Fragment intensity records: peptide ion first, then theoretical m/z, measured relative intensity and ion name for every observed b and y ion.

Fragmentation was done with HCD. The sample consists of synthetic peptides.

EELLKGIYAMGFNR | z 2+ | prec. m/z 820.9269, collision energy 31
175.119;0.08 (y1)
259.092;0.33 (b2)
372.177;0.46 (b3)
485.261;0.08 (b4)
493.252;0.07 (y4)
578.800;0.25 (y10 2+)
624.292;0.07 (y5)
635.342;0.10 (y11 2+)
670.377;0.10 (b6)
691.884;0.11 (y12 2+)
695.329;0.12 (y6)
756.406;0.03 (y13 2+)
783.461;0.07 (b7)
858.393;0.36 (y7)
971.477;0.12 (y8)
1028.498;1.00 (y9)
1156.593;0.39 (y10)
1269.677;0.10 (y11)

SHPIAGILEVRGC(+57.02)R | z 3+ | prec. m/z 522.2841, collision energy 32
175.119;0.02 (y1)
225.098;0.34 (b2)
324.174;0.02 (y5 2+)
530.290;0.02 (y9 2+)
565.809;0.09 (y10 2+)
622.351;0.05 (y11 2+)
647.341;0.01 (y5)
670.877;1.00 (y12 2+)

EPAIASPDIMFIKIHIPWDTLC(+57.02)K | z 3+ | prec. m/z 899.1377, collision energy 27
227.103;0.02 (b2)
298.140;0.05 (b3)
307.143;0.06 (y2)
411.224;0.06 (b4)
420.228;0.02 (y3)
460.221;0.02 (y7 2+)
482.261;0.06 (b5)
521.275;0.08 (y4)
569.293;0.02 (b6)
636.302;0.02 (y5)
705.882;0.02 (y11 2+)
762.424;0.04 (y12 2+)
763.918;0.06 (b14 2+)
835.958;0.04 (y13 2+)
901.478;0.06 (y14 2+)
919.434;0.40 (y7)
958.020;0.08 (y15 2+)
1015.534;0.04 (y16 2+)
1032.518;0.11 (y8)
1064.060;0.62 (y17 2+)
1107.576;0.65 (y18 2+)
1143.095;1.00 (y19 2+)
1169.577;0.09 (y9)
1199.637;0.12 (y20 2+)
1235.155;0.14 (y21 2+)
1282.661;0.04 (y10)
1410.756;0.04 (y11)

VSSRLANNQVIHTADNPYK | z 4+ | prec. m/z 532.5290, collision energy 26
147.113;0.02 (y1)
187.108;0.05 (b2)
407.229;0.01 (y3)
421.728;0.01 (b8 2+)
430.241;0.02 (b4)
473.225;0.05 (y8 2+)
485.757;0.03 (b9 2+)
521.272;0.06 (y4)
529.767;0.04 (y9 2+)
579.301;0.07 (y10 2+)
614.362;0.02 (b6)
643.330;0.03 (y11 2+)
647.669;0.32 (y17 3+)
676.680;1.00 (y18 3+)
700.352;0.04 (y12 2+)
707.336;0.02 (y6)
728.405;0.03 (b7)
757.373;0.03 (y13 2+)
808.384;0.04 (y7)
860.940;0.02 (b16 2+)
945.442;0.04 (y8)
970.506;0.01 (b9)
1058.526;0.02 (y9)

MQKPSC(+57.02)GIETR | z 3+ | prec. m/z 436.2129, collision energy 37
175.119;0.22 (y1)
243.131;0.01 (b4 2+)
260.106;0.06 (b2)
276.167;0.63 (y2)
368.176;0.01 (y6 2+)
405.209;0.38 (y3)
460.219;0.15 (y8 2+)
518.293;0.12 (y4)
524.266;0.06 (y9 2+)
575.315;0.45 (y5)
735.345;0.24 (y6)
789.338;0.01 (b7)
822.377;0.39 (y7)
902.422;0.08 (b8)
919.430;1.00 (y8)

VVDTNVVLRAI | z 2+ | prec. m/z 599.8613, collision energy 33
132.102;0.02 (y1)
199.144;0.38 (b2)
203.139;0.03 (y2)
314.171;0.14 (b3)
359.240;0.16 (y3)
415.219;0.04 (b4)
472.324;0.23 (y4)
529.262;0.10 (b5)
571.393;0.56 (y5)
628.330;0.05 (b6)
670.461;0.25 (y6)
784.504;0.26 (y7)
885.552;0.30 (y8)
996.584;0.02 (b9)
1000.579;1.00 (y9)
1067.621;0.01 (b10)
1099.647;0.10 (y10)

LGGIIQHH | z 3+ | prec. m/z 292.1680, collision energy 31
156.077;1.00 (y1)
171.113;0.11 (b2)
228.134;0.25 (b3)
267.643;0.11 (y4 2+)
293.136;0.35 (y2)
341.218;0.06 (b4)
421.194;0.14 (y3)
534.278;0.29 (y4)
647.362;0.02 (y5)

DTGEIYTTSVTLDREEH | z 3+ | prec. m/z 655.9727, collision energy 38
156.077;1.00 (y1)
217.082;0.48 (b2)
274.103;0.16 (b3)
285.119;0.08 (y2)
285.635;0.01 (y4 2+)
403.146;0.31 (b4)
414.162;0.05 (y3)
450.215;0.10 (y7 2+)
499.749;0.04 (y8 2+)
516.230;0.04 (b5)
543.265;0.10 (y9 2+)
570.263;0.33 (y4)
593.789;0.09 (y10 2+)
644.312;0.09 (y11 2+)
685.290;0.22 (y5)
725.844;0.04 (y12 2+)
798.374;0.24 (y6)
899.422;0.69 (y7)
998.490;0.24 (y8)
1067.489;0.04 (b10)
1085.522;0.39 (y9)
1168.537;0.03 (b11)
1186.570;0.31 (y10)
1287.618;0.20 (y11)
1450.681;0.08 (y12)

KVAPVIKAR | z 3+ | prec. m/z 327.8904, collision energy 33
175.119;0.74 (y1)
228.171;0.02 (b2)
244.171;0.03 (y4 2+)
246.156;0.37 (y2)
293.705;0.07 (y5 2+)
299.208;0.19 (b3)
342.232;0.53 (y6 2+)
374.251;0.85 (y3)
377.750;0.11 (y7 2+)
396.261;0.07 (b4)
427.285;0.05 (y8 2+)
487.335;1.00 (y4)
495.329;0.07 (b5)
586.404;0.39 (y5)
683.456;0.36 (y6)
754.493;0.04 (y7)

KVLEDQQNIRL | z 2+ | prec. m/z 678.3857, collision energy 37
228.171;0.09 (b2)
288.203;0.09 (y2)
341.255;0.04 (b3)
401.287;0.05 (y3)
470.297;0.02 (b4)
515.330;0.08 (y4)
585.324;0.02 (b5)
643.389;0.10 (y5)
771.447;0.52 (y6)
886.474;0.36 (y7)
955.484;0.01 (b8)
1015.517;0.66 (y8)
1128.601;1.00 (y9)
1227.669;0.34 (y10)

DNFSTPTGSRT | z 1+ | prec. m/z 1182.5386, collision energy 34
230.077;0.16 (b2)
276.167;0.03 (y2)
363.199;0.04 (y3)
377.146;0.13 (b3)
420.220;0.06 (y4)
464.178;0.02 (b4)
521.268;0.01 (y5)
618.321;0.21 (y6)
719.368;0.07 (y7)
806.400;0.04 (y8)
953.469;0.05 (y9)
1063.480;0.13 (b10)
1067.512;1.00 (y10)

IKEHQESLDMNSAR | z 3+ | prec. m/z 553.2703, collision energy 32
175.119;0.16 (y1)
224.119;0.01 (y4 2+)
242.186;0.05 (b2)
246.156;0.05 (y2)
289.639;0.03 (y5 2+)
318.677;0.06 (b5 2+)
333.188;0.22 (y3)
347.153;0.02 (y6 2+)
371.229;0.02 (b3)
383.198;0.13 (b6 2+)
426.714;0.26 (b7 2+)
447.231;0.55 (y4)
483.256;0.11 (b8 2+)
508.288;0.08 (b4)
540.770;0.30 (b9 2+)
575.761;0.02 (y10 2+)
578.271;0.60 (y5)
606.290;0.03 (b10 2+)
636.346;0.04 (b5)
644.291;0.12 (y11 2+)
663.311;0.03 (b11 2+)
693.298;1.00 (y6)
706.827;0.01 (b12 2+)
708.812;0.10 (y12 2+)
765.389;0.07 (b6)
772.860;0.40 (y13 2+)
806.383;0.19 (y7)
852.421;0.13 (b7)
893.415;0.23 (y8)
965.505;0.02 (b8)
1022.457;0.11 (y9)
1080.532;0.11 (b9)
1150.516;0.07 (y10)

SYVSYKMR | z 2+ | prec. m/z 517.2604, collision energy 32
175.119;0.09 (y1)
251.103;0.54 (b2)
299.163;0.02 (y4 2+)
306.159;0.05 (y2)
342.679;0.13 (y5 2+)
350.171;0.05 (b3)
392.213;0.22 (y6 2+)
434.254;0.11 (y3)
437.203;0.02 (b4)
473.744;0.07 (y7 2+)
597.318;0.20 (y4)
684.350;1.00 (y5)
783.418;0.73 (y6)
946.482;0.02 (y7)

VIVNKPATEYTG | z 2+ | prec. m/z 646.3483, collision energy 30
177.087;0.61 (y2)
213.160;1.00 (b2)
312.228;0.09 (b3)
340.150;0.12 (y3)
426.271;0.05 (b4)
476.777;0.05 (b9 2+)
554.366;0.05 (b5)
738.330;0.32 (y7)
823.504;0.06 (b8)
866.425;0.09 (y8)
952.546;0.44 (b9)
980.468;0.31 (y9)
1079.537;0.68 (y10)
1115.609;0.21 (b10)